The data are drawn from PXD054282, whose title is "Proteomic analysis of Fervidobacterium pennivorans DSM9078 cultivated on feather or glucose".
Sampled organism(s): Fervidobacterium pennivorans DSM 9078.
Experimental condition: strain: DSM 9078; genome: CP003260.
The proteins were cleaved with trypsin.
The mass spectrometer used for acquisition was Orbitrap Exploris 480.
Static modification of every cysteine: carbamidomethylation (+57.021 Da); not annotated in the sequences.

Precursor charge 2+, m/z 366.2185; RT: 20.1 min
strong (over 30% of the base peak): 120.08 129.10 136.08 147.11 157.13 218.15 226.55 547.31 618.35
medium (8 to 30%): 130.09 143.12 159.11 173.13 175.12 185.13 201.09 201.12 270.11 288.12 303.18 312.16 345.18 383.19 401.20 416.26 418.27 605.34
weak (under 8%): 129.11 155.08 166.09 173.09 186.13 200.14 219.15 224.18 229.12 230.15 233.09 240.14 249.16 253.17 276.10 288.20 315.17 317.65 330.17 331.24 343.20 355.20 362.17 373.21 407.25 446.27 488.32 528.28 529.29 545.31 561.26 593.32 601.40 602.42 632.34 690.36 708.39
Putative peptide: IAESLAK
Confidence in the match: 0.99
Modified residues: none; Formula: C32H58N8O11; Order taken from the database: none
Ions assigned: y(1)-H2O = 129.10; y(1)-NH3 = 130.09; y(1) = 147.11; a(2) = 157.13; b(2) = 185.13; y(2)-H2O = 200.14; y(2)-NH3 = 201.12; y(2) = 218.15; internal AES-H2O = 270.11; internal AES = 288.12; internal ESL-H2O = 312.16; internal ESL = 330.17; y(3) = 331.24; a(4) = 373.21; b(4)-H2O = 383.19; b(4) = 401.20; y(4) = 418.27; y(5) = 547.31; y(6) = 618.35